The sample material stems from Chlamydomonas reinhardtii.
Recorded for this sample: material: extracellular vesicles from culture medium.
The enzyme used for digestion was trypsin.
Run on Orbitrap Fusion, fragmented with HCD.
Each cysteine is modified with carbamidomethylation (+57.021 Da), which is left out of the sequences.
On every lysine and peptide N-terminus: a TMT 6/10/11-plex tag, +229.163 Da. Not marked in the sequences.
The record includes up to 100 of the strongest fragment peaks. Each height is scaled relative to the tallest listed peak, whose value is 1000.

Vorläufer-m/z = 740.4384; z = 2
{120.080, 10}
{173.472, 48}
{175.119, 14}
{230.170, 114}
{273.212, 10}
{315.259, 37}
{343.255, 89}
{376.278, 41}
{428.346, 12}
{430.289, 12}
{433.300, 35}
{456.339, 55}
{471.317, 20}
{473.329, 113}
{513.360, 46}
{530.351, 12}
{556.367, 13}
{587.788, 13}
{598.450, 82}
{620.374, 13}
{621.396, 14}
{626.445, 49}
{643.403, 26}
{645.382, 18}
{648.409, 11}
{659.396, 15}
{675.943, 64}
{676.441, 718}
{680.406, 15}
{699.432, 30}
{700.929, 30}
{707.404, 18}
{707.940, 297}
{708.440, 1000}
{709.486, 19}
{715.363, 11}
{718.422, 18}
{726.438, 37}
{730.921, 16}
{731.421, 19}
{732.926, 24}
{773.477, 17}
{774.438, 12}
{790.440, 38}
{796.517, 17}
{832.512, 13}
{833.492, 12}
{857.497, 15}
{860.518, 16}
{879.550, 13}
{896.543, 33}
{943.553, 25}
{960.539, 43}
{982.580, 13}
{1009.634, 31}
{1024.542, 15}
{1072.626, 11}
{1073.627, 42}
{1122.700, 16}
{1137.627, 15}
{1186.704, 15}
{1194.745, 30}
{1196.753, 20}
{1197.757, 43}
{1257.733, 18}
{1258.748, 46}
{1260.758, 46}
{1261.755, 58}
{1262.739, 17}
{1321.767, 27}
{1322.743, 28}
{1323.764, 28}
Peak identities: y1 376.278, y2 473.329, y3 620.374, y4 707.404, y7 1024.542, y8 1137.627, b1 343.255, b2 456.339, b3 513.360, b4 626.445, b5 773.477, b6 860.518, y3-CH4SO 556.367, y4-CH4SO 643.403, y5-CH4SO 790.440, y7-CH4SO 960.539, y8-CH4SO 1073.627, b5-CH4SO 709.486, b6-CH4SO 796.517, b7-CH4SO 943.553, a1 315.259, a2 428.346, a4 598.450, p-CH4SO(2+) 708.440, tag ion 230.170
Ranked matches: {"LLGIM[Oxidation]SM[Oxidation]PK": "90%"}
PTMs: oxidation on M5 and oxidation on M7 | Calculated monoisotopic mass: 1478.8606 Da | Precursor mass error: +1.1 ppm | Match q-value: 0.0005 | Protein's organism: Chlamydomonas reinhardtii | Neutral mass: 1478.862 Da | Residues whose order the peaks leave open: none